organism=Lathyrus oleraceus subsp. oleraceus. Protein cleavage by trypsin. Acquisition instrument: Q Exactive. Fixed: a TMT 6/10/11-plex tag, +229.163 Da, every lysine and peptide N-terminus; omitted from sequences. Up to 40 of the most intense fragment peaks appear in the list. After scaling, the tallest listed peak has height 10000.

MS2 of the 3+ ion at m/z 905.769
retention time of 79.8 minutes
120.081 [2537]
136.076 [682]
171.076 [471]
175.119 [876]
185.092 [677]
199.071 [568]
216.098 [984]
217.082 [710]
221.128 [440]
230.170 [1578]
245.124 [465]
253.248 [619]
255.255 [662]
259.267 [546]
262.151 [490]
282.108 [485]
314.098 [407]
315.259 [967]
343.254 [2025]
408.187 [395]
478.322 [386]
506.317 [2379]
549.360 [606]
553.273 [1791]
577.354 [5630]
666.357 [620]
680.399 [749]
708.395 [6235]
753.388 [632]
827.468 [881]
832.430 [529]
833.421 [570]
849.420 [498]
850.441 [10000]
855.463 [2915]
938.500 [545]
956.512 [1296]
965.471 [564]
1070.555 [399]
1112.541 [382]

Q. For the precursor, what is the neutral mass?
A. 2714.285 Da, where the mass equals 3 times (m/z − 1.00728).

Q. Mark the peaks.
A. Imm-F at 120.081, Imm-Y at 136.076, y1 at 175.119, internal-PS at 185.092, internal-TD-18 at 199.071, internal-TN at 216.098, internal-TD at 217.082, tag ion at 230.170, y2-17 at 245.124, y2 at 262.151, a1 at 315.259, b1 at 343.254, y3-17 at 408.187, a2 at 478.322, b2 at 506.317, a3 at 549.360, y5 at 553.273, b3 at 577.354, y6 at 666.357, a4 at 680.399, b4 at 708.395, y7 at 753.388, a5 at 827.468, y8-18 at 832.430, y8-17 at 833.421, y8 at 850.441, b5 at 855.463, b6-18 at 938.500, b6 at 956.512, y9 at 965.471, b7 at 1070.555, y10 at 1112.541

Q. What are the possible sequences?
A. IYAMFTNTDESTFDPSIGAYSR (prob. 99%)

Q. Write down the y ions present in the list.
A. y1, y2, y5, y6, y7, y8, y9 and y10.